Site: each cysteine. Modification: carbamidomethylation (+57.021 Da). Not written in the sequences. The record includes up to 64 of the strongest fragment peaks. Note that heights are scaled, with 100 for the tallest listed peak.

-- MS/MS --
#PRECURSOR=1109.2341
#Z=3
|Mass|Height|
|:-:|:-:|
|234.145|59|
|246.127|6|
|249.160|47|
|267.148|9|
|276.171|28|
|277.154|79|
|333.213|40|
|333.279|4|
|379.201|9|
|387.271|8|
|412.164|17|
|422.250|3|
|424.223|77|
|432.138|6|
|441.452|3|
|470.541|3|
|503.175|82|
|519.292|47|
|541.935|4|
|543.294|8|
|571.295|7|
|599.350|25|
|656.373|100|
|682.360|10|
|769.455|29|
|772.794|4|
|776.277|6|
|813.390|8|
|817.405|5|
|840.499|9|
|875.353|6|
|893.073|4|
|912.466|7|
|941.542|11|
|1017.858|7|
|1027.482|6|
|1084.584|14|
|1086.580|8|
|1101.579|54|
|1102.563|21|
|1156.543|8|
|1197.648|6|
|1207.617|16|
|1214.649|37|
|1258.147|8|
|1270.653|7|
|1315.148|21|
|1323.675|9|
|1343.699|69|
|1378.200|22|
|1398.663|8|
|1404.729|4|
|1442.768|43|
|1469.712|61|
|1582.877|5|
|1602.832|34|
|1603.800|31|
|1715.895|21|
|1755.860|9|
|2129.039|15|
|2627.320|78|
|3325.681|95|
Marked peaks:
  234.145 y2
  333.213 y3
  519.292 y4
  682.360 y5
  813.390 y6
  912.466 y7
  1027.482 y8
  1156.543 y9
  1398.663 y11
  1469.712 y12
  1755.860 y15
  2129.039 y19
  2627.320 y24
  1378.200 y25++
  277.154 b2
  424.223 b3
  571.295 b4
  1084.584 b9
  1442.768 b13
  1207.617 b22++
  249.160 a2
  543.294 a4
  3325.681 precursor
  276.171 int(FK)
Possible identities:
1. YLFFKGTNLLGSTQGTKAELEDVMYWVSK - 0.99
Modifications: none; Elemental formula: C154H233N35O45S; Theoretical neutral mass: 3324.6741 Da; Explained intensity: 53%; Cleavages seen: 18 of 28; Protein match: Putative NAD-dependent alcohol dehydrogenase (adh4, A0A060HUC6); Taxon: Nitrososphaera viennensis; Neutral mass: 3324.680 Da; Stretches of unproven order: Y1-L2, G6-L9, G11-T13, G15-K17, E19-L20, S28-K29

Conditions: Organism(s): Nitrososphaera viennensis EN76. Sample details: strain: EN76; material: cells; treatment: copper limitation (TETA chelator); time: 13 days; extract: TRIzol protein extract. Proteins were subjected to digestion with trypsin. Note that the instrument was Q Exactive Plus. These are deconvoluted peaks, so an ion of higher charge, the precursor included, can appear at its 1+ m/z.